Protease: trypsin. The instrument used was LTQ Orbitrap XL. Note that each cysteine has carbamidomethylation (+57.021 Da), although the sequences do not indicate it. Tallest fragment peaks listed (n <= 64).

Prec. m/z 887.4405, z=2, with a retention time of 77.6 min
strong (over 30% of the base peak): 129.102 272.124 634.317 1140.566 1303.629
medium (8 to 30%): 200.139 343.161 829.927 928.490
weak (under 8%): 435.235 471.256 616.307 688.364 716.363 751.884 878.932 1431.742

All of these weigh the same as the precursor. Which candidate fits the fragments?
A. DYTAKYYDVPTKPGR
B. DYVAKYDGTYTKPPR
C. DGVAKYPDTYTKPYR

DGVAKYPDTYTKPYR, labeled C.

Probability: 0.99
Fragment ions: 200.139 -> internal-AK; 272.124 -> b3; 343.161 -> b4; 435.235 -> y3; 471.256 -> b5; 616.307 -> b6-H2O; 634.317 -> b6; 716.363 -> y11^2; 751.884 -> y12^2; 829.927 -> y14^2; 878.932 -> precursor-NH3^2; 928.490 -> y7; 1140.566 -> y9; 1303.629 -> y10